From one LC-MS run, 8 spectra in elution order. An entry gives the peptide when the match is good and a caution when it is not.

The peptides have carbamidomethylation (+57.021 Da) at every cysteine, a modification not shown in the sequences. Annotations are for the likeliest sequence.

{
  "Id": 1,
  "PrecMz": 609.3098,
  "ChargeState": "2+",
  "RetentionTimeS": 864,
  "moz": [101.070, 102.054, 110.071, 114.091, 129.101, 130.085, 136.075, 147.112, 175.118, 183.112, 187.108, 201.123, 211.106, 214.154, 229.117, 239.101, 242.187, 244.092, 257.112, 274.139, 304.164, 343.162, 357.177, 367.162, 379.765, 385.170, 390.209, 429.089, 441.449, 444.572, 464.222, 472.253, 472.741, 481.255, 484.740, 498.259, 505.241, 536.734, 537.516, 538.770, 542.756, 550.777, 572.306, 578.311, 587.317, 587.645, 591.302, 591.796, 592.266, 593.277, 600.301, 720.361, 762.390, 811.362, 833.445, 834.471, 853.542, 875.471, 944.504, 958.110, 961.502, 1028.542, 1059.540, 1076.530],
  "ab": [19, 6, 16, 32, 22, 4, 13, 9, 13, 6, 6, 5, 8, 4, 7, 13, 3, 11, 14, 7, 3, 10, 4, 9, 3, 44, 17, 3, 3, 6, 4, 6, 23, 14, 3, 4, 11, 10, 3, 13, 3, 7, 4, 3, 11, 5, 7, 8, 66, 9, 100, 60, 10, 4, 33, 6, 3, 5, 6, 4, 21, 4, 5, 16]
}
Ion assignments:
- 175.118: y1 +R
- 390.209: y3 +QS
- 592.266: y5 +SD
- 720.361: y6 +K
- 833.445: y7 +L
- 961.502: y8 +Q
- 481.255: y8++
- 1076.530: y9 +D
- 538.770: y9++
- 257.112: b2 +[+42.0106]-VD
- 385.170: b3 +Q
- 498.259: b4 +L
- 472.253: y8-H2O++
- 472.741: y8-NH3++
- 239.101: b2-H2O
- 367.162: b3-H2O
- 114.091: a1
- 229.117: a2
- 357.177: a3
- 600.301: precursor-H2O++
- 242.187: int LK
- 244.092: int DQ
- 101.070: imm. Q
Top candidate: [+42.0106]-VDQLKSDQSR
Match confidence: very high
Chemical formula: C49H84N16O20
Calculated monoisotopic mass: 1216.6048 Da
Precursor error: +0.2 ppm
Bonds covered: 7 of 9
From protein: Keratin, type II cytoskeletal 1 (KRT1, P04264)

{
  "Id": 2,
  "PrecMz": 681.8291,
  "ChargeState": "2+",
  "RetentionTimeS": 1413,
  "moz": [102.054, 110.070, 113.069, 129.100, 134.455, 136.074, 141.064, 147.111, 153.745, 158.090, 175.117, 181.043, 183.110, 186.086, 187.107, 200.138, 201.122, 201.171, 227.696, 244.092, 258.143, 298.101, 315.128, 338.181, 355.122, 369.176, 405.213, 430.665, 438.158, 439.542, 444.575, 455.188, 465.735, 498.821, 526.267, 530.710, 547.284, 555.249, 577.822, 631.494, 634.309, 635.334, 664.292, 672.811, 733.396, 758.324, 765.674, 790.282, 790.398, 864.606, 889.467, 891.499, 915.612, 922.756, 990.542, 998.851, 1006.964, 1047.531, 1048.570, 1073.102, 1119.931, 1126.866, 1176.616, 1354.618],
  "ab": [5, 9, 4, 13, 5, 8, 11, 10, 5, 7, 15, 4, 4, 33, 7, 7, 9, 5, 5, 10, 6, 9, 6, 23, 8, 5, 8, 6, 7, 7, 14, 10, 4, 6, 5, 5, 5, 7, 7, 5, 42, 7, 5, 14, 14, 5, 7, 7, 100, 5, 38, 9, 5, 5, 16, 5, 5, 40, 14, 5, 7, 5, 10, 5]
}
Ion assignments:
- 175.117: y1 +R
- 405.213: y3 +TE
- 547.284: y5 +AA
- 634.309: y6 +S
- 790.398: y8 +GV
- 889.467: y9 +V
- 1047.531: y11 +GT
- 186.086: b2 +AN
- 315.128: b3 +E
- 298.101: b3-NH3
- 355.122: b4-NH3
- 455.188: b5-H2O
- 158.090: a2
- 672.811: precursor-NH3++
- 183.110: int TV-H2O
- 187.107: int VS
- 201.122: int TV
- 244.092: int NE
- 258.143: int GTV
- 102.054: imm. E
Top candidate: ANEGTVGVSAATER as its M+1 isotope
Match confidence: high
Chemical formula: C54H92N18O23
Calculated monoisotopic mass: 1360.6583 Da
Bonds covered: 8 of 13
From protein: Alkaline phosphatase, tissue-nonspecific isozyme (ALPL, P05186)

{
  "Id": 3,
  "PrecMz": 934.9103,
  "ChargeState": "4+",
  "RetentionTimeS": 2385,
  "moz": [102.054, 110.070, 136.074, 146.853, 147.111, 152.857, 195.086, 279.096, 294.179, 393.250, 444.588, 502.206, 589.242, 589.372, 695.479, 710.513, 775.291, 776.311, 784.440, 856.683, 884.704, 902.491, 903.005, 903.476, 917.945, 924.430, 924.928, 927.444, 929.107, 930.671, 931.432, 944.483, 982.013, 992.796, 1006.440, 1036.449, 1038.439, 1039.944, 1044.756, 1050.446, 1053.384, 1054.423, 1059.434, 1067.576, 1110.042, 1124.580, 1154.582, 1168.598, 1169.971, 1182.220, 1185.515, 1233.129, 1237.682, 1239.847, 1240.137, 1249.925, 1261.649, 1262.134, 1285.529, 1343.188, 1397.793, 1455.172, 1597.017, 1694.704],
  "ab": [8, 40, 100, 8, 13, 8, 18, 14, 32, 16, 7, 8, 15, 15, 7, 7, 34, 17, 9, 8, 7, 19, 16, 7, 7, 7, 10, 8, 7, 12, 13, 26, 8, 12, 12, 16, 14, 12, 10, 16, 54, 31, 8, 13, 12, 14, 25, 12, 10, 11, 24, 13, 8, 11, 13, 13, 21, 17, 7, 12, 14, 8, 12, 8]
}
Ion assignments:
- 147.111: y1 +K
- 294.179: y2 +F
- 393.250: y3 +V
- 589.372: y5 +PV
- 1154.582: y10
- 195.086: b2 +HG
- 502.206: b5 +SYG
- 589.242: b6 +S
- 775.291: b8 +AD
- 1053.384: b10 +YD
- 1169.971: b21++
- 102.054: imm. E
- 110.070: imm. H
- 136.074: imm. Y
Top candidate: HGSYGSADYDYGESGFRHSQHGSVSYNSNPVVFK as its M+1 isotope
Match confidence: high
Chemical formula: C164H227N47O55
Calculated monoisotopic mass: 3734.6411 Da
Bonds covered: 11 of 33
From protein: Filaggrin (FLG, P20930)

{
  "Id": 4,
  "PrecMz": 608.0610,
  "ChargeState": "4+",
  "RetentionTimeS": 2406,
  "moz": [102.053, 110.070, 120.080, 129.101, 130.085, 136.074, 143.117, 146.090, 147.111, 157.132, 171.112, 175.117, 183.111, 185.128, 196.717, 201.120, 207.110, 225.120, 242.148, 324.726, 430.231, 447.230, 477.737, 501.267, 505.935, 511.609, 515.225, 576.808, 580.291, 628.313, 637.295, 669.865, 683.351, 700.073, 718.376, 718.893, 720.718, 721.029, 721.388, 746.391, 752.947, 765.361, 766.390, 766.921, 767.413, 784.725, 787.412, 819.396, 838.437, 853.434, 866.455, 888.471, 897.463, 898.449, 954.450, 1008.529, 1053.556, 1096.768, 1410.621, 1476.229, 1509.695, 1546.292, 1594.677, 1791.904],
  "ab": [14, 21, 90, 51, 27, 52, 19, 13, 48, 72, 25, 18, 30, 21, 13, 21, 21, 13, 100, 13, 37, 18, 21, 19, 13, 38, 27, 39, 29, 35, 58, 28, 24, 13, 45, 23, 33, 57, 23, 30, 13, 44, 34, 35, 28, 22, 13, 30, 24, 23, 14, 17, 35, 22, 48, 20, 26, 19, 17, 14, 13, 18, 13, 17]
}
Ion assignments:
- 147.111: y1 +K
- 430.231: y4 +PGE
- 501.267: y5 +A
- 766.390: y7 +HQ
- 954.450: y9 +TS
- 477.737: y9++
- 576.808: y11++ +VV
- 669.865: y13++ +SV
- 718.376: y14++ +P
- 766.921: y15++ +P
- 511.609: y15+++
- 720.718: y20+++
- 129.101: y1-H2O
- 130.085: y1-NH3
- 242.148: a2
- 515.225: int DRQD
- 110.070: imm. H
Top candidate: [+42.0106]-NILDRQDPPSVVVTSHQAPGEK
Match confidence: high
Chemical formula: C104H169N31O36
Calculated monoisotopic mass: 2428.2347 Da
Precursor error: -8.1 ppm
Bonds covered: 10 of 21
From protein: Zinc-alpha-2-glycoprotein (AZGP1, P25311)

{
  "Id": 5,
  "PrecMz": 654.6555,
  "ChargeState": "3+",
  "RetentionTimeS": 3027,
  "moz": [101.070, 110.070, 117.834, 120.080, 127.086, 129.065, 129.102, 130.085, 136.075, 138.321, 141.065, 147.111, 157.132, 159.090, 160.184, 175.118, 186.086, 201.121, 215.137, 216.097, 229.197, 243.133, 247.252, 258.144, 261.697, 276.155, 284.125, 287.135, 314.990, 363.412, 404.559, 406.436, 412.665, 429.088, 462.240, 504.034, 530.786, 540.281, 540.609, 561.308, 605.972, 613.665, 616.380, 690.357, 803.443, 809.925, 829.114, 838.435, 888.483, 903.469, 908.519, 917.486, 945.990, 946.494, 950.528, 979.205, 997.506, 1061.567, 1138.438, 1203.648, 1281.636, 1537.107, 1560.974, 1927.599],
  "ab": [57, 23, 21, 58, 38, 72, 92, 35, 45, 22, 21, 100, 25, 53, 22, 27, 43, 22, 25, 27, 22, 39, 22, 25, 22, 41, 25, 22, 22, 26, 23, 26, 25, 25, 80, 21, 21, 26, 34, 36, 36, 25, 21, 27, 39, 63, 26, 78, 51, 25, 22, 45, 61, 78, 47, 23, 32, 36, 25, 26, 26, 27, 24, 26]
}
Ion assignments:
- 147.111: y1 +K
- 276.155: y2 +E
- 462.240: y3 +W
- 561.308: y4 +V
- 690.357: y5 +E
- 803.443: y6 +L
- 809.925: y13++
- 838.435: y14++ +G
- 945.990: y17++ +GGT
- 129.065: b2 +AG
- 186.086: b3 +G
- 287.135: b4 +T
- 130.085: y1-NH3
- 258.144: y2-H2O
- 530.786: y8-H2O++
- 101.070: a2
- 284.125: int PGE
- 120.080: imm. F
- 159.090: imm. W
- 946.494: y17++ isotope
Top candidate: AGGTGPGEEKQFLEVWEK
Match confidence: very high
Chemical formula: C88H132N22O29
Calculated monoisotopic mass: 1960.9531 Da
Precursor error: -4.3 ppm
Bonds covered: 11 of 17
From protein: Acylamino-acid-releasing enzyme (APEH, P13798)

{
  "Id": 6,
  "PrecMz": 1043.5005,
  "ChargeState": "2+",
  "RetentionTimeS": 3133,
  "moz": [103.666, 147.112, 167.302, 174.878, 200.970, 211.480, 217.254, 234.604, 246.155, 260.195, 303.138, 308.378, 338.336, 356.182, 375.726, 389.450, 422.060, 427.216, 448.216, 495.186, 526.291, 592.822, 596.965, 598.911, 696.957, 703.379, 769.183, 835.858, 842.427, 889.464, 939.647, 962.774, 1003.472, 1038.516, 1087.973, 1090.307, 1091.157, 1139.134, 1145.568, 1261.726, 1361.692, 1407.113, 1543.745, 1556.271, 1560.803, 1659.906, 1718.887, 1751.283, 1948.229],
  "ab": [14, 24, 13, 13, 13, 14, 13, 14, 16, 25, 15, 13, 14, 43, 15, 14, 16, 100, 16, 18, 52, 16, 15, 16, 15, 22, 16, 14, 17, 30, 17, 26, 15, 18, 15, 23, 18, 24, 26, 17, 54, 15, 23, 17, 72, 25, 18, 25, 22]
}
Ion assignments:
- 246.155: y2 +AR
- 448.216: y4 +SD
- 703.379: y7 +AAL
- 1145.568: y11
- 356.182: b3 +[+42.0106]-LEA
- 427.216: b4 +A
- 526.291: b5 +V
Top candidate: [+42.0106]-LEAAVAQSEQQGEAALSDAR
Match confidence: high
Chemical formula: C85H140N26O35
Calculated monoisotopic mass: 2084.9974 Da
Precursor error: -5.3 ppm
Bonds covered: 7 of 19

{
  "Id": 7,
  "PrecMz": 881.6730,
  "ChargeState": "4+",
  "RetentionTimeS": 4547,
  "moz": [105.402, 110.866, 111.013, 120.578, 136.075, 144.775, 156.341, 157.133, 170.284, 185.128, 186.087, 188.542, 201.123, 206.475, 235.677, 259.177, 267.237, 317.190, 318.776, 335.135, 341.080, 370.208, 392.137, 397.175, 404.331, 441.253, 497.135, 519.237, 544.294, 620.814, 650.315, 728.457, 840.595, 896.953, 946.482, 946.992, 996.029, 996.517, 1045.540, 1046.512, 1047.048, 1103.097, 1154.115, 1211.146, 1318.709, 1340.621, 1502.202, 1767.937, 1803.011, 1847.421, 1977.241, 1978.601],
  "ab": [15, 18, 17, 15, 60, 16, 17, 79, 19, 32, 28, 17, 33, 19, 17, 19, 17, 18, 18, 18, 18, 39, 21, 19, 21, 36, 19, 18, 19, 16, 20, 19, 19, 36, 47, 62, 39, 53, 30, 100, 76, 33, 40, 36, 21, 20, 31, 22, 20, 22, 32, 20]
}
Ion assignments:
- 650.315: y6
- 1046.512: y19++
- 185.128: b2 +AI
- 370.208: b4 +GQ
- 441.253: b5 +A
- 157.133: a2
- 136.075: imm. Y
Top candidate: AIGQAGSLTSSEDTLTVVTADHSHVFTFGGYTPR as its M+1 isotope
Match confidence: low

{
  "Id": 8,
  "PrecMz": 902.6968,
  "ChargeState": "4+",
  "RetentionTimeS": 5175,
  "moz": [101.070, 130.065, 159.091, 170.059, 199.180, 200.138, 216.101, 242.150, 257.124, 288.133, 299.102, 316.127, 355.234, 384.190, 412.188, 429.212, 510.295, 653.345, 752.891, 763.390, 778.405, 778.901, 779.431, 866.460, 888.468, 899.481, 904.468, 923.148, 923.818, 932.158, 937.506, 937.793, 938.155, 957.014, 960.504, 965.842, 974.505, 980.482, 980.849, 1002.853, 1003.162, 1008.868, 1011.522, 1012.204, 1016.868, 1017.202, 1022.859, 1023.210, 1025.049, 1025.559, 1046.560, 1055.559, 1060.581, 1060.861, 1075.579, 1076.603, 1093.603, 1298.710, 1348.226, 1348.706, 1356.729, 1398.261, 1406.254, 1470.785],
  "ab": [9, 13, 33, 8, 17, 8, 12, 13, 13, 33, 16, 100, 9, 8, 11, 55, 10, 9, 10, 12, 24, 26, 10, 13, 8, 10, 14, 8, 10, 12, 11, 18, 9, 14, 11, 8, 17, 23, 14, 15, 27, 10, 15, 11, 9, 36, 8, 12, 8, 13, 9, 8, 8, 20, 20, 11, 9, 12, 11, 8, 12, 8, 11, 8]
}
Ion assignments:
- 510.295: y8++
- 778.405: y12++
- 899.481: y14++ +LE
- 1022.859: y25+++
- 316.127: b2 +WE
- 429.212: b3 +L
- 288.133: a2
- 355.234: int LLQ
- 101.070: imm. Q
- 159.091: imm. W
- 778.901: y12++ isotope
Top candidate: WELLQQVDTSTRTHN[+0.9840]LEPYFESFINNLRR
Match confidence: very low
Also possible: WELLQQ[+0.9840]VDTSTRTHNLEPYFESFINNLRR, very low; WELLQ[+0.9840]QVDTSTRTHNLEPYFESFINNLRR, very low; WELLQQVDTSTRTHNLEPYFESFINNLRR as its M+1 isotope, very low

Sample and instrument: Species: Homo sapiens. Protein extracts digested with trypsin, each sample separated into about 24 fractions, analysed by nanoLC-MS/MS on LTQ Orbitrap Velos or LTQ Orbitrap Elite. enzyme=trypsin. Acquired with HCD fragmentation.